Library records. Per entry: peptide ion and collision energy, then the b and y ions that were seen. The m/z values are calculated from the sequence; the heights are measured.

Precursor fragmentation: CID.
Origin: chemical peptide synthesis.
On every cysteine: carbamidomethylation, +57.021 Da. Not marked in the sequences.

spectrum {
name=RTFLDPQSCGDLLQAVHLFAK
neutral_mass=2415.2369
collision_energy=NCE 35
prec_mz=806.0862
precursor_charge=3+
| ProductMz | Abund | label |
| ----- | ----- | ----- |
| 239.655 | 1 | y4^2 |
| 308.184 | 2 | y5^2 |
| 317.171 | 1 | b5^2 |
| 357.719 | 4 | y6^2 |
| 365.218 | 13 | y3 |
| 393.237 | 2 | y7^2 |
| 405.224 | 3 | b3 |
| 429.727 | 1 | b7^2 |
| 457.266 | 5 | y8^2 |
| 473.243 | 3 | b8^2 |
| 478.302 | 17 | y4 |
| 513.808 | 10 | y9^2 |
| 518.309 | 14 | b4 |
| 553.258 | 4 | b9^2 |
| 570.350 | 12 | y10^2 |
| 581.769 | 8 | b10^2 |
| 615.361 | 32 | y5 |
| 633.336 | 100 | b5 |
| 639.283 | 16 | b11^2 |
| 656.375 | 11 | y12^2 |
| 695.825 | 28 | b12^2 |
| 714.430 | 32 | y6 |
| 730.388 | 11 | b6 |
| 736.390 | 6 | y13^2 |
| 752.367 | 33 | b13^2 |
| 779.906 | 23 | y14^2 |
| 785.467 | 51 | y7 |
| 816.396 | 5 | b14^2 |
| 843.935 | 11 | y15^2 |
| 851.914 | 25 | b15^2 |
| 858.447 | 23 | b7 |
| 892.462 | 87 | y16^2 |
| 901.449 | 23 | b16^2 |
| 913.525 | 38 | y8 |
| 945.479 | 14 | b8 |
| 949.975 | 10 | y17^2 |
| 969.978 | 35 | b17^2 |
| 1006.517 | 2 | y18^2 |
| 1026.609 | 52 | y9 |
| 1080.051 | 5 | y19^2 |
| 1100.054 | 22 | b19^2 |
| 1105.510 | 2 | b9 |
| 1130.575 | 5 | y20^2 |
| 1135.573 | 26 | b20^2 |
| 1139.693 | 9 | y10 |
| 1162.531 | 4 | b10 |
| 1254.720 | 6 | y11 |
| 1277.558 | 15 | b11 |
| 1311.742 | 8 | y12 |
| 1390.642 | 9 | b12 |
| 1471.773 | 1 | y13 |
| 1503.726 | 4 | b13 |
| 1558.805 | 3 | y14 |
| 1801.890 | 1 | b16 |
}

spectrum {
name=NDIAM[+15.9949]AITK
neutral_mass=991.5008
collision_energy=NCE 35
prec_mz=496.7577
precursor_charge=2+
| ProductMz | Abund | label |
| ----- | ----- | ----- |
| 230.077 | 23 | b2 |
| 248.160 | 9 | y2 |
| 325.681 | 3 | y6^2 |
| 343.161 | 53 | b3 |
| 361.245 | 3 | y3 |
| 382.223 | 4 | y7^2 |
| 414.198 | 6 | b4 |
| 432.282 | 7 | y4 |
| 439.736 | 3 | y8^2 |
| 561.234 | 3 | b5 |
| 579.317 | 16 | y5 |
| 632.271 | 2 | b6 |
| 650.354 | 100 | y6 |
| 745.355 | 8 | b7 |
| 763.438 | 47 | y7 |
| 846.403 | 4 | b8 |
| 878.465 | 2 | y8 |
}

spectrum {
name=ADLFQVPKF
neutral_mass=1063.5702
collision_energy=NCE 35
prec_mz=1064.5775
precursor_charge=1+
| ProductMz | Abund | label |
| ----- | ----- | ----- |
| 391.234 | 39 | y3 |
| 447.224 | 6 | b4 |
| 490.302 | 21 | y4 |
| 575.282 | 25 | b5 |
| 618.361 | 5 | y5 |
| 674.351 | 65 | b6 |
| 765.429 | 4 | y6 |
| 771.404 | 2 | b7 |
| 878.513 | 100 | y7 |
| 899.499 | 18 | b8 |
}

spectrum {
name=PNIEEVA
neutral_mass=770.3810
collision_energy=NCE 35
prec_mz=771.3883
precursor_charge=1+
| ProductMz | Abund | label |
| ----- | ----- | ----- |
| 325.187 | 9 | b3 |
| 454.230 | 15 | b4 |
| 560.293 | 2 | y5 |
| 583.272 | 49 | b5 |
| 682.341 | 100 | b6 |
}

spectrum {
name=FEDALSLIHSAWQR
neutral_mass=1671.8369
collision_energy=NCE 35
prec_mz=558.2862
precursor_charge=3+
| ProductMz | Abund | label |
| ----- | ----- | ----- |
| 277.118 | 12 | b2 |
| 392.145 | 6 | b3 |
| 449.238 | 2 | y7^2 |
| 463.182 | 2 | b4 |
| 489.257 | 1 | y3 |
| 505.780 | 2 | y8^2 |
| 513.766 | 2 | b9^2 |
| 549.296 | 9 | y9^2 |
| 576.266 | 1 | b5 |
| 605.838 | 7 | y10^2 |
| 641.357 | 12 | y11^2 |
| 647.326 | 3 | y5 |
| 698.870 | 100 | y12^2 |
| 763.392 | 11 | y13^2 |
| 784.385 | 2 | y6 |
}

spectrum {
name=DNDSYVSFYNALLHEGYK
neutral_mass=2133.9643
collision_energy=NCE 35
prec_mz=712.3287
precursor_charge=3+
| ProductMz | Abund | label |
| ----- | ----- | ----- |
| 230.077 | 4 | b2 |
| 310.176 | 2 | y2 |
| 345.104 | 5 | b3 |
| 432.136 | 4 | b4 |
| 496.240 | 1 | y4 |
| 522.777 | 1 | y9^2 |
| 595.199 | 4 | b5 |
| 604.309 | 5 | y10^2 |
| 633.299 | 3 | y5 |
| 677.843 | 12 | y11^2 |
| 694.268 | 16 | b6 |
| 721.359 | 47 | y12^2 |
| 746.383 | 3 | y6 |
| 770.893 | 100 | y13^2 |
| 852.425 | 67 | y14^2 |
| 859.467 | 2 | y7 |
| 895.941 | 73 | y15^2 |
| 930.504 | 1 | y8 |
| 953.455 | 95 | y16^2 |
| 1044.547 | 1 | y9 |
}

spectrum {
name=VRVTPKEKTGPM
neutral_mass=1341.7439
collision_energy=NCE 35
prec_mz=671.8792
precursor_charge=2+
| ProductMz | Abund | label |
| ----- | ----- | ----- |
| 247.111 | 45 | y2 |
| 256.177 | 12 | b2 |
| 304.133 | 16 | y3 |
| 341.224 | 3 | b6^2 |
| 355.245 | 6 | b3 |
| 405.180 | 15 | y4 |
| 405.745 | 3 | b7^2 |
| 444.236 | 4 | y8^2 |
| 456.293 | 37 | b4 |
| 469.793 | 37 | b8^2 |
| 494.760 | 2 | y9^2 |
| 520.317 | 17 | b9^2 |
| 533.275 | 39 | y5 |
| 544.294 | 2 | y10^2 |
| 548.827 | 49 | b10^2 |
| 597.354 | 42 | b11^2 |
| 622.345 | 10 | y11^2 |
| 662.318 | 59 | y6 |
| 681.441 | 39 | b6 |
| 790.413 | 3 | y7 |
| 810.483 | 43 | b7 |
| 887.466 | 49 | y8 |
| 938.578 | 100 | b8 |
| 988.513 | 10 | y9 |
| 1039.626 | 23 | b9 |
| 1087.582 | 17 | y10 |
| 1096.647 | 55 | b10 |
}

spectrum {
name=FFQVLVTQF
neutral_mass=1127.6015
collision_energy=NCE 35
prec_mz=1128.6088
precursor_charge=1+
| ProductMz | Abund | label |
| ----- | ----- | ----- |
| 395.193 | 3 | y3 |
| 423.203 | 10 | b3 |
| 494.261 | 2 | y4 |
| 522.271 | 7 | b4 |
| 607.345 | 9 | y5 |
| 635.355 | 33 | b5 |
| 706.413 | 8 | y6 |
| 734.424 | 100 | b6 |
| 834.472 | 3 | y7 |
| 835.471 | 46 | b7 |
| 963.530 | 99 | b8 |
| 981.540 | 1 | y8 |
}

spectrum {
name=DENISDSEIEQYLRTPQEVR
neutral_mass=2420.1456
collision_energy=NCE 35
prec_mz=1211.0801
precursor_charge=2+
| ProductMz | Abund | label |
| ----- | ----- | ----- |
| 628.341 | 7 | y5 |
| 645.352 | 8 | y10^2 |
| 729.389 | 6 | y6 |
| 766.415 | 10 | y12^2 |
| 830.936 | 2 | y13^2 |
| 874.452 | 100 | y14^2 |
| 931.966 | 3 | y15^2 |
| 975.482 | 2 | y16^2 |
| 998.574 | 1 | y8 |
| 1032.024 | 3 | y17^2 |
| 1089.045 | 20 | y18^2 |
| 1132.464 | 2 | b10 |
| 1153.567 | 71 | y19^2 |
| 1161.637 | 2 | y9 |
| 1289.696 | 4 | y10 |
| 1692.771 | 3 | b14 |
| 1793.819 | 2 | b15 |
}